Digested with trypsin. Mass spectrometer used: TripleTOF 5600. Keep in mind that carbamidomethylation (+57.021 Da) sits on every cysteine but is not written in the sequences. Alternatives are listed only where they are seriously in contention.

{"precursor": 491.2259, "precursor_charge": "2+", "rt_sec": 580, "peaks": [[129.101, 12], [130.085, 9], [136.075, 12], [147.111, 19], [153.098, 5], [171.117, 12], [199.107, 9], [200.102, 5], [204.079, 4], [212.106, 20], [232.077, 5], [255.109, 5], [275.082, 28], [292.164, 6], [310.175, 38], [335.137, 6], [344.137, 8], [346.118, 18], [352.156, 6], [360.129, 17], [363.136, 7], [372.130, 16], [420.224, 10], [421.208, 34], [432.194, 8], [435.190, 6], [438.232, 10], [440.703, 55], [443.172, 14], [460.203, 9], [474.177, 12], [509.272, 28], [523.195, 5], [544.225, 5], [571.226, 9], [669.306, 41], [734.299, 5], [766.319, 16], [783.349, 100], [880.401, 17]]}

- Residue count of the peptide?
  It contains 8 residues.

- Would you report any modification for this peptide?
  The answer is no.

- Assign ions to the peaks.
  y1 +K 147.111, y2 +Y 310.175, y3 +Q 438.232, y4 +A 509.272, y5 +C 669.306, y6 +N 783.349, y7 +P 880.401, y7²⁺ 440.703, b2 +TP 199.107, b5 +NCA 544.225, y1-H2O 129.101, y1-NH3 130.085, y2-H2O 292.164, y3-H2O 420.224, y3-NH3 421.208, y6-NH3 766.319, y7-NH3²⁺ 432.194, int. AQ 200.102, int. CA-CO 204.079, int. CA 232.077, int. NC 275.082, int. NCA 346.118, int. PNCA 443.172, int. NCAQ 474.177, int. CAQY 523.195, int. PNCAQ 571.226, int. PNCAQY 734.299, imm. Y 136.075

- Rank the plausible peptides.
  TPNCAQYK
Est. probability: 0.99
Other contenders: n/a